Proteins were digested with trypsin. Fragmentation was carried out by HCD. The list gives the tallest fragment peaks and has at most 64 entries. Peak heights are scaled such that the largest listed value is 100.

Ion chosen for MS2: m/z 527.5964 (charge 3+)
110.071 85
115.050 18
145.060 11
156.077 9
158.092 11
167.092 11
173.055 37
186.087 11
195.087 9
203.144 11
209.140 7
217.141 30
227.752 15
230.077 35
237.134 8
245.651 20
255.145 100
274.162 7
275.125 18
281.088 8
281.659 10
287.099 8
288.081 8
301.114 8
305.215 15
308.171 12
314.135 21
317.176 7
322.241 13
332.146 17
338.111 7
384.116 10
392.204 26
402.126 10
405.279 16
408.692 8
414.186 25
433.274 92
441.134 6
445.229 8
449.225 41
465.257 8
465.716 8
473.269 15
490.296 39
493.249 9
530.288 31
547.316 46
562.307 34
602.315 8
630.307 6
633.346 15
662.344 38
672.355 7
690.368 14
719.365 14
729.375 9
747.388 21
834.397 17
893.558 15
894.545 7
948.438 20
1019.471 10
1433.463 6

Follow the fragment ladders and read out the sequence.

The precursor at m/z 527.5964 with charge 3+ has a neutral mass of 1579.767 Da.

y ions, from the C-terminus, starting at water plus a proton (19.018):
y2 255.145: +236.127 = tentatively H + V, order unknown
y3 392.204: +137.059 = H
y4 449.225: +57.021 = G
y5 562.307: +113.082 = L/I
y6 633.346: +71.039 = A
y7 690.368: +57.022 = G
y8 747.388: +57.020 = G
From the last y ion to the whole peptide (MH+): 833.39 = an unassigned stretch

The b series is read from the N-terminus and starts from a proton (1.007):
b1 433.274: +432.267 = Q with the terminal +304.21
b2 490.296: +57.022 = G
b3 547.316: +57.020 = G
b4 662.344: +115.028 = D
b5 719.365: +57.021 = G
b6 834.397: +115.032 = D
b ion 948.438: +114.041 = perhaps N, or G + G
b ion 1019.471: +71.033 = A

Result: (tmtpro)-QGGDGDGGALGH{236.127}, incomplete where a mass is shown. Any L could be I.

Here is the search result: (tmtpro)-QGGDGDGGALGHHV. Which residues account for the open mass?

236.127: HV, 236.127 by calculation
Whole peptide: calculated 1579.766 Da, measured 1579.767.

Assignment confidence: 99%
Peaks accounted for:
* 110.071 = Imm-H
* 115.050 = internal-GG
* 145.060 = internal-GD-CO
* 167.092 = internal-GH-CO
* 173.055 = internal-GD
* 186.087 = internal-GGA
* 195.087 = internal-GH
* 230.077 = internal-GGD
* 237.134 = y2-H2O
* 255.145 = y2
* 275.125 = internal-HH
* 281.659 = y5^2+
* 287.099 = internal-GGDG
* 288.081 = internal-DGD
* 301.114 = internal-DGGA
* 305.215 = cleaved tag
* 308.171 = internal-LGH
* 317.176 = y6^2+
* 332.146 = internal-GHH
* 392.204 = y3
* 405.279 = a1
* 433.274 = b1
* 445.229 = internal-LGHH
* 449.225 = y4
* 473.269 = b2-NH3
* 490.296 = b2
* 530.288 = b3-NH3
* 547.316 = b3
* 562.307 = y5
* 633.346 = y6
* 662.344 = b4
* 690.368 = y7
* 719.365 = b5
* 747.388 = y8
* 834.397 = b6
* 948.438 = b8
* 1019.471 = b9